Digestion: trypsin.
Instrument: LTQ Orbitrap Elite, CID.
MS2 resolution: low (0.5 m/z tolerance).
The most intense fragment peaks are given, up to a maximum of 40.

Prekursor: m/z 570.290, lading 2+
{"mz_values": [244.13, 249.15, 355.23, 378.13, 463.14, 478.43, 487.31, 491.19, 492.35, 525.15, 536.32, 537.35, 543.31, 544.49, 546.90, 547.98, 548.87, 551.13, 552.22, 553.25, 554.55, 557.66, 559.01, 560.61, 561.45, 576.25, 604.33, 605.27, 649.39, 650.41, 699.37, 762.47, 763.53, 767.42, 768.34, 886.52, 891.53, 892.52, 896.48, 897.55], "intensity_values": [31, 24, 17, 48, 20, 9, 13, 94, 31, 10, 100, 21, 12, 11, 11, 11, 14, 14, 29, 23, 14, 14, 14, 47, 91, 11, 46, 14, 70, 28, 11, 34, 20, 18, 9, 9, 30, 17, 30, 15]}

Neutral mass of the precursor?
A neutral mass of 1138.565 Da follows from (m/z − 1.00728) × 2.

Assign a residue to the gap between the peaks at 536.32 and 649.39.
The interval measures 113.07 and matches leucine or isoleucine (L/I), residue mass 113.08.

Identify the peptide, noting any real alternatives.
(-17.03)-QHELIYEPK 0.99

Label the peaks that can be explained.
* 244.13 = y2
* 536.32 = y4
* 649.39 = y5
* 762.47 = y6
* 891.53 = y7
* 249.15 = b2
* 378.13 = b3
* 491.19 = b4
* 604.33 = b5
* 767.42 = b6
* 896.48 = b7
* 355.23 = y3-H2O
* 561.45 = p-H2O^2
* 492.35 = b4+i
* 537.35 = y4+i
* 605.27 = b5+i
* 650.41 = y5+i
* 763.53 = y6+i
* 768.34 = b6+i
* 892.52 = y7+i
* 897.55 = b7+i

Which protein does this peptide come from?
serine-type D-Ala-D-Ala carboxypeptidase (KRQ00_000908, A0A9P3WQH4), residues 311 to 319 (not unique: other genes encoding it, 3).

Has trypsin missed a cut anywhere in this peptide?
Zero missed sites.